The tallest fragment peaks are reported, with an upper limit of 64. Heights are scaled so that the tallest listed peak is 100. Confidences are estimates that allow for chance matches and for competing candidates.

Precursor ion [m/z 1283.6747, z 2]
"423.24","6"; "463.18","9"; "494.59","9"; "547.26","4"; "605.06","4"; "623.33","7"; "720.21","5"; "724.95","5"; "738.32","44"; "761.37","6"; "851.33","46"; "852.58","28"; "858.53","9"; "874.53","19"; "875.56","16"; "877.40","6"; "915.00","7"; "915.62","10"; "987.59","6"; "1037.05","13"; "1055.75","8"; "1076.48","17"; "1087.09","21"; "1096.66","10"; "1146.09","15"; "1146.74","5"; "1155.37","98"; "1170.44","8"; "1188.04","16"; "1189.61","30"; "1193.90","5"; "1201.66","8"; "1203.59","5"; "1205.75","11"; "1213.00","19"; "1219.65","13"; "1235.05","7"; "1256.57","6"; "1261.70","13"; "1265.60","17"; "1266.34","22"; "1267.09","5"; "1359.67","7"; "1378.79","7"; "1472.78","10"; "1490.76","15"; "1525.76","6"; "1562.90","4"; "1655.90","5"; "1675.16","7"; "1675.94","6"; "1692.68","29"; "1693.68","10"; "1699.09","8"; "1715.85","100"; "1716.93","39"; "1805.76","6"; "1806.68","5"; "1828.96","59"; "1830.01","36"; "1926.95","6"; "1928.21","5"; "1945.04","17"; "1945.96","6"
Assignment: AADHVEDLPGALSTLSDLHAHKLR (0.99)
Modifications: none
Molecular formula: C111H180N34O36
Mass error: +1.9 ppm
Precursor neutral mass: 2565.335 Da
Stretches of unproven order: P9-A11, L12-T14, L15-D17, H19-R24
Matched peaks:
"423.24","6" ?; "463.18","9" ?; "494.59","9" ?; "547.26","4" ?; "605.06","4" b6-H2O; "623.33","7" b6; "720.21","5" b7-H2O; "724.95","5" ?; "738.32","44" b7; "761.37","6" y6; "851.33","46" b8; "852.58","28" ?; "858.53","9" y16^2+; "874.53","19" y7; "875.56","16" ?; "877.40","6" ?; "915.00","7" y17^2+; "915.62","10" ?; "987.59","6" ?; "1037.05","13" y19^2+; "1055.75","8" ?; "1076.48","17" b11 or y9; "1087.09","21" y20^2+; "1096.66","10" ?; "1146.09","15" y21-H2O^2+; "1146.74","5" ?; "1155.37","98" y21^2+; "1170.44","8" ?; "1188.04","16" ?; "1189.61","30" y10; "1193.90","5" ?; "1201.66","8" ?; "1203.59","5" y22-H2O^2+; "1205.75","11" ?; "1213.00","19" y22^2+; "1219.65","13" ?; "1235.05","7" ?; "1256.57","6" ?; "1261.70","13" ?; "1265.60","17" ?; "1266.34","22" ?; "1267.09","5" ?; "1359.67","7" ?; "1378.79","7" ?; "1472.78","10" y13-H2O or b15-H2O; "1490.76","15" y13; "1525.76","6" ?; "1562.90","4" ?; "1655.90","5" ?; "1675.16","7" ?; "1675.94","6" ?; "1692.68","29" b17; "1693.68","10" b17 isotope; "1699.09","8" ?; "1715.85","100" y16; "1716.93","39" y16 isotope; "1805.76","6" b18; "1806.68","5" b18 isotope; "1828.96","59" y17; "1830.01","36" y17 isotope; "1926.95","6" y18-NH3; "1928.21","5" ?; "1945.04","17" ?; "1945.96","6" ?

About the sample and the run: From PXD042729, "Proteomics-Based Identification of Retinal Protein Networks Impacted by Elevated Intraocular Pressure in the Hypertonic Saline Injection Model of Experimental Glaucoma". The sample derives from Rattus norvegicus. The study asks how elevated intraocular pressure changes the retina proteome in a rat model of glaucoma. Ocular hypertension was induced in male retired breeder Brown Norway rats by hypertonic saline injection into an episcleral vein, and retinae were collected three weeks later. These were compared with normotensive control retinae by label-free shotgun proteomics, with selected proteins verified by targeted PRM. Sample conditions: strain: Brown Norway; material: retina; health: ocular hypertension; treatment: hypertonic saline episcleral vein injection; time: 3 weeks after ocular hypertension. Proteolysis: trypsin. The spectra were recorded on LTQ Orbitrap Velos. Expect fragment mass errors of up to 0.5 m/z.